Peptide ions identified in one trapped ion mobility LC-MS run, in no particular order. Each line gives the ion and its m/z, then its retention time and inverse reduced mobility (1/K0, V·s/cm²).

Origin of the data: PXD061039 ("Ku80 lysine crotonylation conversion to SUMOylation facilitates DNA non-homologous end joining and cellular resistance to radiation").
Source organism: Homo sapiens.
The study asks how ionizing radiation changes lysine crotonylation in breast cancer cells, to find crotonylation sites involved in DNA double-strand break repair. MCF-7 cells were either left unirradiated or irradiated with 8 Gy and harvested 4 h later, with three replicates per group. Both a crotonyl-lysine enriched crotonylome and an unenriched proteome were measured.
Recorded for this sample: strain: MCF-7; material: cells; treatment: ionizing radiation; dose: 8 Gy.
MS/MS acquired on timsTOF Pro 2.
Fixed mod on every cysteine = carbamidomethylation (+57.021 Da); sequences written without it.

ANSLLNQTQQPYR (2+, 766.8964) RT 20.7 min; 1/K0 = 1.020
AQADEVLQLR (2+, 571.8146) RT 28.2 min; 1/K0 = 0.920
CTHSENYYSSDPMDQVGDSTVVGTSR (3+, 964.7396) RT 34.0 min; 1/K0 = 0.992
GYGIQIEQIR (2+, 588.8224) RT 35.3 min; 1/K0 = 0.944
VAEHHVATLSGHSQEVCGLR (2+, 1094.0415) RT 9.1 min; 1/K0 = 1.233
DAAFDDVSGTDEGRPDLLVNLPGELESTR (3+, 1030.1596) RT 73.7 min; 1/K0 = 1.057
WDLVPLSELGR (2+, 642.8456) RT 69.8 min; 1/K0 = 0.953
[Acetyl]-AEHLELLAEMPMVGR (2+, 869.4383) RT 76.5 min; 1/K0 = 1.124
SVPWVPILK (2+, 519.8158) RT 59.3 min; 1/K0 = 0.859
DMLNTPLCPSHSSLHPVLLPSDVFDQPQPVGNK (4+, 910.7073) RT 70.6 min; 1/K0 = 0.945
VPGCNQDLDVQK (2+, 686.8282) RT 11.2 min; 1/K0 = 0.973
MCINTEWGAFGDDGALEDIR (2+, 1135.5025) RT 71.9 min; 1/K0 = 1.234
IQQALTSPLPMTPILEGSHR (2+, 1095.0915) RT 57.5 min; 1/K0 = 1.296
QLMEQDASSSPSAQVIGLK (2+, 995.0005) RT 40.6 min; 1/K0 = 1.151
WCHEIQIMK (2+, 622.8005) RT 22.8 min; 1/K0 = 0.967
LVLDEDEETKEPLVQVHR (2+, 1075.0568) RT 31.7 min; 1/K0 = 1.225
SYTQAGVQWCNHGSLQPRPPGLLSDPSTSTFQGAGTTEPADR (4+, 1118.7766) RT 49.9 min; 1/K0 = 1.026
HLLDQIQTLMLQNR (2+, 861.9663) RT 64.8 min; 1/K0 = 1.116